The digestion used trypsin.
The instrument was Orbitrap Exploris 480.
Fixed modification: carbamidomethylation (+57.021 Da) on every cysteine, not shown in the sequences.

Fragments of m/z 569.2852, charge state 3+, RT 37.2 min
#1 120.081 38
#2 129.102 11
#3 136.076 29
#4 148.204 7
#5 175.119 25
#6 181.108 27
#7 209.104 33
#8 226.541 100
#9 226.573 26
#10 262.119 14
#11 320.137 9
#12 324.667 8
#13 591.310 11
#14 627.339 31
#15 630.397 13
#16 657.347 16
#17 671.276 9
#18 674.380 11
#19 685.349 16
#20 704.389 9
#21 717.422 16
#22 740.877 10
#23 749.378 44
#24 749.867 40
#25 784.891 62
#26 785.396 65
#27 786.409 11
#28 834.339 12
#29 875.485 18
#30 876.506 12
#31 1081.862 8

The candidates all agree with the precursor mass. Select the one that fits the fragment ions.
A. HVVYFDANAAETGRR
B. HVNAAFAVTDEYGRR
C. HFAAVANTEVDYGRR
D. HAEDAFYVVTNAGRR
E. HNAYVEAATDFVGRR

D
b and y ion matches: 2 for A, 2 for B, 2 for C, 7 for D and 2 for E.

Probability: 0.99
Peak assignments:
785.40	y14(2+) isotope
784.89	y14(2+)
749.38	y13(2+)
120.08	imm. F
209.10	b2
627.34	y11(2+)
136.08	imm. Y
181.11	a2
175.12	y1
657.35	y6-17
834.34	b7
320.14	b3-18
671.28	b6